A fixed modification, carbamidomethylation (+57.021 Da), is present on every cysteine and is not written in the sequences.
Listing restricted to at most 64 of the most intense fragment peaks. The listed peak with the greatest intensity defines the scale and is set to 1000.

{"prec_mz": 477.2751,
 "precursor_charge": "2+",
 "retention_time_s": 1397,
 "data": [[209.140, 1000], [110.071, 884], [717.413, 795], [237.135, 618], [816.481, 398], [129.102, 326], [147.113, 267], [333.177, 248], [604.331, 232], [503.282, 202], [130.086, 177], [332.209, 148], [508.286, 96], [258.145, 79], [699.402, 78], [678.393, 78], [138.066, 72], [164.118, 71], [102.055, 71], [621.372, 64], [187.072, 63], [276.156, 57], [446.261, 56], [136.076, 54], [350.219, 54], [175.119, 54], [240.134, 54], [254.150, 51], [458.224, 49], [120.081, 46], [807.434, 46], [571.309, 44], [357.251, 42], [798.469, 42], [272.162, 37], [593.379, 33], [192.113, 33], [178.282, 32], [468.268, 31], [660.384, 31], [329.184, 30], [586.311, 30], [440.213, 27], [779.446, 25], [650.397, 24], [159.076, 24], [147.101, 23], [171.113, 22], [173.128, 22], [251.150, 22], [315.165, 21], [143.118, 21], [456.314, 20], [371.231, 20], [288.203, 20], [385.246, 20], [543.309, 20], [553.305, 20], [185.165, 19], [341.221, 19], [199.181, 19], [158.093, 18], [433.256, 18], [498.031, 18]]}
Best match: HVLTGLGEK
Match probability: 0.99
Mass error: +1.5 ppm; Bond coverage: 8 of 8; Stretches of unproven order: none
Annotated peaks: imm. E 102.055; imm. H 110.071; y1-H2O 129.102; y1-NH3 130.086; GL-CO internal 143.118; y1 147.113; TG internal 159.076; GL internal 171.113; GE internal 187.072; a2 209.140; b2 237.135; LTG-H2O internal 254.150; y2-H2O 258.145; LTG internal 272.162; y2 276.156; y3-H2O 315.165; TGLG internal 329.184; b3-H2O 332.209; y3 333.177; b3 350.219; VLTG internal 371.231; LTGL internal 385.246; b4-H2O 433.256; y4 446.261; parent-H2O++ 468.268; y5 503.282; b5 508.286; a6 593.379; y6 604.331; b6 621.372; a7 650.397; b7-H2O 660.384; b7 678.393; y7-H2O 699.402; y7 717.413; a8 779.446; y8-H2O 798.469; b8 807.434; y8 816.481

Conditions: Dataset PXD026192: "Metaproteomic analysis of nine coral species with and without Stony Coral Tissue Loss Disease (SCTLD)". The sample: organism: Meandrina meandrites; material: coral nubbin (tissue with skeleton). The protease here was trypsin. Measured on Orbitrap Fusion Lumos.